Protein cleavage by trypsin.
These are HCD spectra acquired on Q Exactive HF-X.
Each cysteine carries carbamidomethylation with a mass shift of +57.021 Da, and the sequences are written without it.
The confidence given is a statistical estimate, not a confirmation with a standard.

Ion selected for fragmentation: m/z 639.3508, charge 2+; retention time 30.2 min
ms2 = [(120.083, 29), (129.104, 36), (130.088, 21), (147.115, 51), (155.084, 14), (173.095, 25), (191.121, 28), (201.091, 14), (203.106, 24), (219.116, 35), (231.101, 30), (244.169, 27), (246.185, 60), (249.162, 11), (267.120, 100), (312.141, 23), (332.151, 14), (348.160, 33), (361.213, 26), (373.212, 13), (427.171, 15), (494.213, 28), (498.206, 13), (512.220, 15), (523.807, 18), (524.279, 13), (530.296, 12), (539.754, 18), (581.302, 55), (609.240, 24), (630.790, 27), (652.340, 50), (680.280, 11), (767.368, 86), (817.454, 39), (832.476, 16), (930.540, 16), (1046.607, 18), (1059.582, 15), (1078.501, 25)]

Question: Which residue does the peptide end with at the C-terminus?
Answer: The residue is lysine (K).

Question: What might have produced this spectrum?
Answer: FAEITTNKPEK
Reliability: 0.99

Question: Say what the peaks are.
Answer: {"Imm-F": 120.083, "y(1)-H2O": 129.104, "y(1)-NH3": 130.088, "y(1)": 147.115, "a(2)": 191.121, "b(2)": 219.116, "b(3)": 348.160, "y(3)": 373.212, "y(9)++": 530.296, "y(7)": 817.454, "y(8)": 930.540, "y(9)": 1059.582}

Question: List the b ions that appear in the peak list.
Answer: b2 and b3.

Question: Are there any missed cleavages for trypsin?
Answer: None present.

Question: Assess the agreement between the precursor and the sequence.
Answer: Theory gives m/z 639.3404; the error is then +16.2 ppm.

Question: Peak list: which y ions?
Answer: y1, y3, y7, y8 and y9.